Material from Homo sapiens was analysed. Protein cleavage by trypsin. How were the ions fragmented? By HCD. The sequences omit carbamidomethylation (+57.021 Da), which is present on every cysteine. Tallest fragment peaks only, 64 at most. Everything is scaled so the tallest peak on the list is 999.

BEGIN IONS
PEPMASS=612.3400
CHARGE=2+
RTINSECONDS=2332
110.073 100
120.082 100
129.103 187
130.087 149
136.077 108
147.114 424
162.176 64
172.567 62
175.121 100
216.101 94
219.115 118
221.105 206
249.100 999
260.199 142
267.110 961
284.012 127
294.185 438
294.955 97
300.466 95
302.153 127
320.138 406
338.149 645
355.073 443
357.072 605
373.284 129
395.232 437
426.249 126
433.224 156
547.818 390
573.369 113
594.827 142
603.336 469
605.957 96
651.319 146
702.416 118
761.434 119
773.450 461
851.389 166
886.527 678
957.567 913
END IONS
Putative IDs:
  EHALAQ[Deamidated]AELLK (confidence 99%)
PTMs: deamidation on Q6 | Theoretical neutral mass: 1222.6558 Da | Explained intensity: 68% | Bonds covered: 9 of 10 | Source protein: Secretory carrier-associated membrane protein 1 (SCAMP1, O15126) | Protein positions: 79-89 | Measured neutral mass: 1222.665 Da | Order not fixed by the main ion series: A7-E8
Peak assignments: 110.073 imm H, 129.103 y1-H2O, 130.087 y1-NH3, 147.114 y1, 249.100 b2-H2O, 260.199 y2, 267.110 b2, 320.138 b3-H2O, 338.149 b3, 373.284 y3, 433.224 b4-H2O, 547.818 y10²⁺, 573.369 y5, 603.336 precursor-H2O²⁺, 651.319 b6, 702.416 y6, 773.450 y7, 851.389 b8, 886.527 y8, 957.567 y9